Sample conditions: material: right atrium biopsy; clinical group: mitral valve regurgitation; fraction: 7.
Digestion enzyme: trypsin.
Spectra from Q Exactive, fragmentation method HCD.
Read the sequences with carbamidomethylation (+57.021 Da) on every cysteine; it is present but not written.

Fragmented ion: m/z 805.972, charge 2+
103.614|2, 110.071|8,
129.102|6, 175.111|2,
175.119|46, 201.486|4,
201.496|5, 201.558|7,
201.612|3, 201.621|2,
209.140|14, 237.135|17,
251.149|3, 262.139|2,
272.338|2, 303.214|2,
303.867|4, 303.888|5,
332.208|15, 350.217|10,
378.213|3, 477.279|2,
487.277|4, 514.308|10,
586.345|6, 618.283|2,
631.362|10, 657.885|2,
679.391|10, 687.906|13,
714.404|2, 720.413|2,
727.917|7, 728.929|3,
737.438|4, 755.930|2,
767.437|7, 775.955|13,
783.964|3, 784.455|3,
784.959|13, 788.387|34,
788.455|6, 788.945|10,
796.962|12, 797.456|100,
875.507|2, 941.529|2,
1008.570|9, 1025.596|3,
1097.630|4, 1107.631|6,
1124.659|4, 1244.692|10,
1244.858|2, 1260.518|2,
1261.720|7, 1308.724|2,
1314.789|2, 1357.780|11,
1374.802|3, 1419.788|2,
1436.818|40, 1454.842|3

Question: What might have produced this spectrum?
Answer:
1) HVLHVQLNRPNKR, 0.99

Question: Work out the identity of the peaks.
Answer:
110.071,imm(H)
175.119,y1
209.140,a2
237.135,b2
251.149,LH internal
303.214,y2
332.208,b3-H2O
350.217,b3
487.277,b4
514.308,y4
586.345,b5
631.362,y10++
679.391,y11-NH3++
687.906,y11++
714.404,b6
728.929,y12-NH3++
737.438,y12++
784.455,y6
796.962,precursor-H2O++
797.456,precursor-NH3++
941.529,b8
1008.570,y8-NH3
1025.596,y8
1097.630,b9
1107.631,y9-NH3
1124.659,y9
1244.692,y10-NH3
1261.720,y10
1308.724,b11
1357.780,y11-NH3
1374.802,y11
1419.788,b12-NH3
1436.818,b12